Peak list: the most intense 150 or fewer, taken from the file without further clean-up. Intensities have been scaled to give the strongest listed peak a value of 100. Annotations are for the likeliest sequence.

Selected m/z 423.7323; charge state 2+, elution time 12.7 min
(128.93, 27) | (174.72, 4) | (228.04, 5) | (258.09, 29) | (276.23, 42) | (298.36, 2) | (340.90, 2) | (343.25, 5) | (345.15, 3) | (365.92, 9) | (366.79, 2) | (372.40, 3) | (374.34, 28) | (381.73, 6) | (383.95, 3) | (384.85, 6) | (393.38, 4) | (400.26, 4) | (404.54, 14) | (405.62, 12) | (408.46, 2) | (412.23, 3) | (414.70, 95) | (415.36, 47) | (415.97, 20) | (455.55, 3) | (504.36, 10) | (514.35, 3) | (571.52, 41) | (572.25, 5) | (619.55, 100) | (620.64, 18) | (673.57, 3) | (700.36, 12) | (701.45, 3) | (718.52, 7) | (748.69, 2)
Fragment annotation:
y_2: 276.23
y_4: 504.36
y_5: 619.55
y_6²⁺: 374.34
b_2: 228.04
b_3: 343.25
b_5: 571.52
b_6: 700.36
y_2-H2O: 258.09
precursor-H2O²⁺: 414.70
y_5 M+1: 620.64
b_6 M+1: 701.45
Best match: VKDVEEK
Estimated probability: 0.98
Runners-up: -
Molecular formula: C36H63N9O14
Mass error: +0.7 ppm
Bond coverage: 5 of 6
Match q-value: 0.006
Protein's organism: Homo sapiens
Observed mass: 845.450 Da
Order taken from the database: V4-E5

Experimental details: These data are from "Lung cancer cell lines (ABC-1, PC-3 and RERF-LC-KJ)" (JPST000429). The biological source of the sample is Homo sapiens. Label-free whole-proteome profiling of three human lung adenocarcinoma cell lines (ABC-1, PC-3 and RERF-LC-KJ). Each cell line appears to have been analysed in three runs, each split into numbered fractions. Conditions of this sample: strain: PC-3; material: cells; health: lung adenocarcinoma. The digestion used trypsin. MS2 spectra: CID, acquired on LTQ Orbitrap. Expect fragment mass errors of up to 0.5 m/z.